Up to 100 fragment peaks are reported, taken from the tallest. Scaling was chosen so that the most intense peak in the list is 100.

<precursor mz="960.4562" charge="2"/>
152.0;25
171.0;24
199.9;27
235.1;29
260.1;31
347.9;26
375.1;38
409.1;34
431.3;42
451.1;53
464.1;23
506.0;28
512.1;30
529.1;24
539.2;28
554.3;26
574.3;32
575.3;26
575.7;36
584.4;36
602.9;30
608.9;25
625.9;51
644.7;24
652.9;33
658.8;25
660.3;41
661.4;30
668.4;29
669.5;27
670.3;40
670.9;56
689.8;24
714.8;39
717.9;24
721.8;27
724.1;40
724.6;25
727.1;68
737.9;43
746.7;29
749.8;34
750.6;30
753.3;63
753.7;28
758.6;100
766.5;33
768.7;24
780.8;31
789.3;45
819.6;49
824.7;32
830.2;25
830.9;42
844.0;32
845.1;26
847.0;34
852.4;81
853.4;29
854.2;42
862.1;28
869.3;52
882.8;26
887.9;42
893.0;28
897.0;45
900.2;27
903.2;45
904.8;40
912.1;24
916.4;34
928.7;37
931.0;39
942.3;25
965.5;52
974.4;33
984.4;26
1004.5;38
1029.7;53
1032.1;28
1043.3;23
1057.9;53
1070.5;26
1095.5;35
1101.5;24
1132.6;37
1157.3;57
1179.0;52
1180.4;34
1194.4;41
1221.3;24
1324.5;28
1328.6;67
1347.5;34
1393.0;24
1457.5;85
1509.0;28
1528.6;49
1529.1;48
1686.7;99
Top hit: SM[+15.9949]SAAEFSQLVQSDYLK (confidence 90%)
Mods: oxidation on M2 | Calculated monoisotopic mass: 1918.8982 Da | Matched intensity: 10% | Bonds covered: 7 of 16 | Protein: Probable extra-cytoplasmic solute receptor (H16_B2439, Q0JYF3) | Residues: 296-312 | Species: Cupriavidus necator | Neutral mass: 1918.898 Da | Order taken from the database: S1-M2, S3-A5, E6-F7, S8-Q9, Q12-Y15, L16-K17
Matched peaks: 260.1 -> y2 +LK | 753.3 -> y6 | 852.4 -> y7 +V | 965.5 -> y8 +L | 1180.4 -> y10 +SQ | 235.1 -> b2 +SM[+15.9949] | 464.1 -> b5 +SAA | 375.1 -> b4-H2O | 853.4 -> y7 isotope

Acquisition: This one is from Cupriavidus necator H16. Sample details: strain: H16 (ATCC 17699); material: cell pellet; medium: defined minimal medium DSM 55 modified. Digestion: trypsin. Spectrometer: Orbitrap Fusion Lumos. Fragments were measured at unit resolution, so match them within 0.5 m/z.